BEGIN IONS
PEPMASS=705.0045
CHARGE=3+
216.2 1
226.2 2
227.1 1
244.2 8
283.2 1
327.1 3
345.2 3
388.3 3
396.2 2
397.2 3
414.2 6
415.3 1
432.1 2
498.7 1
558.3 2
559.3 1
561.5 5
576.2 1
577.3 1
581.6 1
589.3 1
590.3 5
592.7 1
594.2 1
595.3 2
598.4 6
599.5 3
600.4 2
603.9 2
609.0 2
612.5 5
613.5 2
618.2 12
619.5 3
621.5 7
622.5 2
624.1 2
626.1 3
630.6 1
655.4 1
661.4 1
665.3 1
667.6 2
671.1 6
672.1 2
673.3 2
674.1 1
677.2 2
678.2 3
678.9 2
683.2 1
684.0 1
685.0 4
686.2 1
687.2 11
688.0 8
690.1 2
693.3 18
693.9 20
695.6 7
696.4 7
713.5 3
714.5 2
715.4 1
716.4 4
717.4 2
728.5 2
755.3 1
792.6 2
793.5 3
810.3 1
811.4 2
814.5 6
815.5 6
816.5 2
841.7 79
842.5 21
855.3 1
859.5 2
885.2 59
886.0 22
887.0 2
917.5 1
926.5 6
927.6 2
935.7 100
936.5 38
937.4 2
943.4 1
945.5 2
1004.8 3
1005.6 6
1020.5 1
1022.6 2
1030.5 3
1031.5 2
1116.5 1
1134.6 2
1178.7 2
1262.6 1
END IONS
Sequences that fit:
  NETSPEDVGGMHAASGILTAR | 0.99
Modifications: none | Formula: C86H141N27O33S | Calculated monoisotopic mass: 2111.9906 Da | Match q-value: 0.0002
Explained peaks: 244.2 b_2 | 345.2 b_3 | 414.2 b_4-H2O | 415.3 b_4-H2O isotope | 618.2 y_19-H2O+++ | 621.5 y_13++ | 671.1 y_14++ | 841.7 y_17++ | 885.2 y_18++ | 935.7 y_19++

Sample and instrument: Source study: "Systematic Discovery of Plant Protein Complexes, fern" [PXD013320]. Sample organism: Ceratopteris richardii. Sample conditions: run type: fraction series; material: frond extract; extract: native extract, size exclusion chromatography. Enzyme: trypsin. The mass spectrometer used for acquisition was Orbitrap Fusion. Fragment masses are of low resolution, good to about 0.5 m/z.